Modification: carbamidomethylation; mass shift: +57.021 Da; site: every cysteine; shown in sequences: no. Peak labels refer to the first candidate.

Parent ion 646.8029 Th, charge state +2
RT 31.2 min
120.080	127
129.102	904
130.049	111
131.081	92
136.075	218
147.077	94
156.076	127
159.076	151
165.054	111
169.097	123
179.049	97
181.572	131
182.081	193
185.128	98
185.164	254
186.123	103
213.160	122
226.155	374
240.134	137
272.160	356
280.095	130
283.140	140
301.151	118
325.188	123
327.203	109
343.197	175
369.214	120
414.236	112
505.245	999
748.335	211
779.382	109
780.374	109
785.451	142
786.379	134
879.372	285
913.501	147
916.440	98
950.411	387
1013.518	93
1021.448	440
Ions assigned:
179.049 y1
280.095 y2
505.245 y4
748.335 y6
879.372 y7
950.411 y8
1021.448 y9
159.076 b2
272.160 b3
343.197 b4
414.236 b5
1013.518 b10
325.188 b4-H2O
131.081 a2
185.128 AI internal
226.155 PK internal
327.203 PKT internal
Sequence: SAIAAMNEPKTC
Estimated confidence: very high
Chemical formula: C52H89N15O19S2 | Share of listed intensity explained: 52% | Bonds covered: 8 of 11 | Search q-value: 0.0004 | Protein match: Heterochromatin protein 1-binding protein 3 (HP1BP3, Q5SSJ5)

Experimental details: Source organism: Homo sapiens. The study determines cryo-EM structures of assembled TDP-43 filaments from prefrontal cortex of individuals with type A FTLD-TDP. Mass spectrometry of the sarkosyl-insoluble, pronase-treated filament fraction was used to identify post-translational modifications of assembled TDP-43. The two runs are STAGE-tip fractions of chymotryptic digests; there is no control group. Digestion of the proteins employed chymotrypsin. Instrument: Orbitrap Eclipse (fragmentation by HCD).